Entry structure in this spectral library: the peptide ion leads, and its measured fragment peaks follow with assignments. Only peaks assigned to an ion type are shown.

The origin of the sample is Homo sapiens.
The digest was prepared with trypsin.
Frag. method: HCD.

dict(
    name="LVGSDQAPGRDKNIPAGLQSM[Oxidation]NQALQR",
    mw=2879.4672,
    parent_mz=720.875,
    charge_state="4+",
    ms2=[(213.1594, 60, "b2"), (226.1182, 7, "int(APG)"), (270.1802, 8, "b3"), (303.1769, 29, "y2"), (339.2021, 8, "b4-H2O"), (416.2607, 38, "y3"), (467.2613, 9, "int(PAGLQ)"), (482.2360, 12, "y8(2+)"), (487.2979, 66, "y4"), (537.2609, 14, "y9-H2O(2+)"), (615.3564, 27, "y5"), (669.8408, 10, "b13(2+)"), (671.3331, 7, "b7"), (683.3642, 10, "y13-CH4SO(2+)"), (706.8510, 12, "y13-NH3(2+)"), (712.3768, 10, "y6-NH3"), (715.3624, 34, "y13(2+)"), (726.3818, 10, "b14(2+)"), (729.3987, 62, "y6"), (812.4352, 10, "y7-CH4SO"), (838.9396, 9, "b17(2+)"), (839.4368, 14, "b17(2+) iso1"), (876.4343, 24, "y7"), (890.1101, 100, "y25(3+)"), (895.4790, 13, "b18(2+)"), (899.4679, 31, "y8-CH4SO"), (923.1326, 14, "y26(3+)"), (946.4351, 8, "y8-NH3"), (959.5097, 14, "b19(2+)"), (963.4656, 69, "y8"), (1074.4937, 8, "y9-NH3"), (1091.5215, 29, "y9"), (1105.5743, 8, "y20(2+)"), (1261.6300, 9, "y11"), (1429.7189, 21, "y13")]
)
Certainty: 0.99

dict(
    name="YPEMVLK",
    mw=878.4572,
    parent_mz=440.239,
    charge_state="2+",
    ms2=[(129.1032, 12, "y1-H2O"), (130.0873, 8, "y1-NH3"), (136.0767, 100, "immonium Y"), (147.1138, 16, "y1"), (199.1093, 5, "int(PE-CO)"), (203.1228, 1, "int(MV-CO)"), (227.1041, 14, "int(PE)"), (231.1172, 2, "int(MV)"), (233.1302, 9, "a2"), (242.1881, 2, "y2-H2O"), (260.1988, 12, "y2"), (261.0926, 3, "int(EM)"), (261.1254, 5, "b2"), (342.1497, 1, "int(EMV-H2O)"), (349.7014, 2, "y6-H2O(2+)"), (358.1453, 19, "int(PEM)"), (358.7066, 80, "y6(2+)"), (359.2672, 8, "y3"), (360.1619, 5, "int(EMV)"), (390.1690, 2, "b3"), (431.7239, 3, "precursor-NH3(2+)"), (457.2144, 20, "int(PEMV)"), (473.2447, 1, "int(EMVL)"), (490.3087, 15, "y4"), (521.2111, 2, "b4"), (570.2990, 9, "int(PEMVL)"), (592.2836, 2, "a5"), (601.3404, 4, "y5-H2O"), (619.3529, 28, "y5"), (620.2768, 1, "b5"), (716.4058, 65, "y6")]
)
Certainty: 0.99

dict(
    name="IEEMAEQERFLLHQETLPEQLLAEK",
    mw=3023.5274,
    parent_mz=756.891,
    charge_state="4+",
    ms2=[(101.0712, 5, "immonium Q"), (102.0551, 8, "immonium E"), (110.0714, 18, "immonium H"), (120.0808, 5, "immonium F"), (129.1023, 8, "y1-H2O"), (130.0862, 6, "y1-NH3"), (147.1127, 11, "y1"), (215.1388, 72, "a2"), (227.1019, 6, "int(PE)"), (243.1337, 55, "b2"), (258.1448, 8, "y2-H2O"), (259.0915, 5, "int(EE)"), (276.1550, 8, "y2"), (347.1918, 15, "y3"), (355.1609, 10, "int(PEQ)"), (372.1753, 12, "b3"), (460.2762, 9, "y4"), (464.2600, 12, "y8(2+)"), (468.2437, 5, "int(LPEQ)"), (573.3591, 6, "y5"), (768.4063, 8, "y13(2+)"), (768.9085, 10, "y13(2+) iso1"), (830.4610, 4, "y7"), (841.4457, 9, "y21(3+)"), (885.1274, 9, "y22(3+)"), (885.4600, 20, "y22(3+) iso1"), (927.5187, 47, "y8"), (928.1448, 42, "y23(3+)"), (928.4795, 100, "y23(3+) iso1"), (971.1628, 27, "y24(3+)"), (971.4906, 56, "y24(3+) iso1"), (983.9652, 7, "b16-H2O(2+)"), (984.4694, 10, "b16-NH3(2+)"), (992.9766, 9, "b16(2+)"), (1040.6049, 6, "y9"), (1141.6458, 11, "y10"), (1162.5707, 8, "b19(2+)"), (1270.6866, 11, "y11"), (1376.6525, 6, "b11"), (1398.7394, 7, "y12")]
)
Certainty: 0.99

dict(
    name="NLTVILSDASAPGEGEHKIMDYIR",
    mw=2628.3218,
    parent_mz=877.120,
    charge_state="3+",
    ms2=[(110.0722, 12, "immonium H"), (136.0764, 19, "immonium Y"), (173.1294, 12, "int(TV-CO)"), (175.1199, 13, "y1"), (183.1138, 11, "int(TV-H2O)"), (200.1403, 67, "a2"), (201.1243, 17, "int(TV)"), (211.1090, 7, "b2-NH3"), (215.1400, 7, "int(LT)"), (226.1193, 8, "int(APG)"), (228.1354, 71, "b2"), (296.1971, 9, "int(LTV-H2O)"), (311.1727, 85, "b3-H2O"), (314.2087, 14, "int(LTV)"), (329.1830, 36, "b3"), (410.2415, 80, "b4-H2O"), (427.2927, 6, "int(LTVI)"), (428.2524, 29, "b4"), (451.2677, 29, "y3"), (513.3410, 7, "a5"), (523.3294, 11, "b5-H2O"), (541.3373, 26, "b5"), (566.2926, 8, "y4"), (636.4086, 9, "b6-H2O"), (697.3364, 12, "y5"), (772.8836, 72, "y13(2+)"), (808.4030, 20, "y14(2+)"), (810.4189, 14, "y6"), (851.9183, 21, "y15(2+)"), (852.4182, 26, "y15(2+) iso1"), (887.4376, 34, "y16(2+)"), (938.5145, 10, "y7"), (944.9516, 30, "y17(2+)"), (979.4669, 8, "y18-H2O(2+)"), (988.4689, 67, "y18(2+)"), (988.9704, 100, "y18(2+) iso1"), (1045.0123, 79, "y19(2+)"), (1075.5868, 11, "y8"), (1101.5531, 54, "y20(2+)"), (1151.0865, 19, "y21(2+)"), (1151.5862, 35, "y21(2+) iso1"), (1201.6146, 22, "y22(2+)"), (1202.1140, 43, "y22(2+) iso1"), (1261.6395, 12, "y10"), (1262.6461, 12, "y10 iso1"), (1544.7601, 46, "y13")]
)
Certainty: 0.99

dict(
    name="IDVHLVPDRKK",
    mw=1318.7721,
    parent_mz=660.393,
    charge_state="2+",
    ms2=[(110.0711, 50, "immonium H"), (129.1021, 22, "y1-H2O"), (130.0864, 14, "y1-NH3"), (147.1127, 29, "y1"), (201.1245, 9, "a2"), (211.1087, 8, "b2-H2O"), (223.1562, 8, "int(HL-CO)"), (229.1182, 19, "b2"), (237.1343, 16, "int(VH)"), (251.1512, 13, "int(HL)"), (310.1783, 9, "b3-H2O"), (350.2183, 17, "int(VHL)"), (431.3089, 17, "y3"), (437.2508, 25, "a4"), (465.2457, 58, "b4"), (496.8042, 43, "y8(2+)"), (546.3372, 34, "y4"), (550.3364, 13, "a5"), (578.3304, 50, "b5"), (603.8524, 17, "y10(2+)"), (643.3893, 100, "y5"), (651.3931, 12, "precursor-H2O(2+)"), (677.3983, 32, "b6"), (742.4568, 92, "y6"), (855.5410, 94, "y7")]
)
Certainty: 0.99